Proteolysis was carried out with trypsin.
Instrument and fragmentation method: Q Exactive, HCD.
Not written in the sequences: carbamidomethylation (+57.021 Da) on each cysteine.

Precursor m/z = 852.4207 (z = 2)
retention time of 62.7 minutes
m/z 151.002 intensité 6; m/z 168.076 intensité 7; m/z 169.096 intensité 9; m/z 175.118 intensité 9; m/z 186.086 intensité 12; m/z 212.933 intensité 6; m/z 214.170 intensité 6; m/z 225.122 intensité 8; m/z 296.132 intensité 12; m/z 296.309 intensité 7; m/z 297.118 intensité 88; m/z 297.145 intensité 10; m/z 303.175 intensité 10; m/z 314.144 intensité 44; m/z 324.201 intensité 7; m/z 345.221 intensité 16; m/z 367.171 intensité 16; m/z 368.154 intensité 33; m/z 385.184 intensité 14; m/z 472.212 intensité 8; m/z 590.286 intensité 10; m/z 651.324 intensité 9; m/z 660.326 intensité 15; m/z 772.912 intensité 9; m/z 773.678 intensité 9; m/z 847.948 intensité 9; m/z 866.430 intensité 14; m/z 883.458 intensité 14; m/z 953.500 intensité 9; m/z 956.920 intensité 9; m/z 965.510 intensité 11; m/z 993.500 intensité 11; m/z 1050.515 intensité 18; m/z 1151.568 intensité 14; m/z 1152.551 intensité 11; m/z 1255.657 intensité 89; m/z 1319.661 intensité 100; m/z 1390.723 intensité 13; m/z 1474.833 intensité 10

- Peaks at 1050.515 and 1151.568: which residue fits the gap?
  Subtraction gives 101.053, which matches the residue mass of threonine (T) (101.048).

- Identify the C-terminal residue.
  The residue is arginine (R).

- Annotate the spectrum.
  1319.661 y13 | 1255.657 y13-CH4SO | 297.118 b3-NH3 | 314.144 b3 | 368.154 b4-NH3 | 1050.515 y10 | 367.171 b4-H2O | 345.221 y3 | 660.326 y13^2 | 1151.568 y11 | 385.184 b4 | 1390.723 y14 | 186.086 b2 | 296.132 b3-H2O | 993.500 y9 | 651.324 y13-H2O^2 | 169.096 internal AP | 175.118 y1 | 168.076 b2-H2O

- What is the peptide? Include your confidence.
  QGQAPATGTM[Oxidation]GTLEGLR
Confidence: 99%

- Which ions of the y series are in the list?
  y1, y3, y9, y10, y11, y13 and y14.